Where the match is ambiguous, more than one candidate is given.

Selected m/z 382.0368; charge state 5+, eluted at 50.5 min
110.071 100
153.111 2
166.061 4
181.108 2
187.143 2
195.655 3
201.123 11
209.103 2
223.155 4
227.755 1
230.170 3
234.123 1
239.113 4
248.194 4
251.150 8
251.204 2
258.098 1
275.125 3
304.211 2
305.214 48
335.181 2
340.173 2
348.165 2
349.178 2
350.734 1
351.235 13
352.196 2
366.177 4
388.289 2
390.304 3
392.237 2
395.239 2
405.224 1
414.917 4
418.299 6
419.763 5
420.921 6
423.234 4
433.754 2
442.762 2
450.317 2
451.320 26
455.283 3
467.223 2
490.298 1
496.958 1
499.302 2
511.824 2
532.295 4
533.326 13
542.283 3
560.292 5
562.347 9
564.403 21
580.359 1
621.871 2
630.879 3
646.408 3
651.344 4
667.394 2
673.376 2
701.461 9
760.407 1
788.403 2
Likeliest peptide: [TMTpro]-LDIHTLAHHLK[TMTpro] [0.99]
Elemental formula: C75[13C]14H146N20[15N]4O21
Error: +1.6 ppm
Matched intensity: 79%
Cleavages seen: 10 of 10
Protein match: GTPase-activating protein and VPS9 domain-containing protein 1 (GAPVD1, Q14C86)
Observed mass: 1905.148 Da
Annotated peaks: Imm-H = 110.071; internal AH-CO = 181.108; internal AH = 209.103; internal IH-CO = 223.155; internal HT = 239.113; internal IH = 251.150; internal HH = 275.125; intact tag = 305.214; y3++ = 351.235; internal IHT = 352.196; internal DIH = 366.177; a1 = 390.304; b4++ = 392.237; b1 = 418.299; y4++ = 419.763; y8+++ = 420.921; internal HTLA = 423.234; b5-H2O++ = 433.754; b5++ = 442.762; y1 = 451.320; y5++ = 455.283; internal DIHT = 467.223; b6-H2O++ = 490.298; y10+++ = 496.958; b6++ = 499.302; y6++ = 511.824; b2 = 533.326; y7++ = 562.347; y2 = 564.403; y8-H2O++ = 621.871; y8++ = 630.879; b3 = 646.408; y3 = 701.461

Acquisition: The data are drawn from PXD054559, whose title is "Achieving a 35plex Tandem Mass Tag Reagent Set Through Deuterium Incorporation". Organism of origin: Homo sapiens. Sample details: material: cells. For digestion, trypsin was used. The technique used to fragment the peptides was HCD.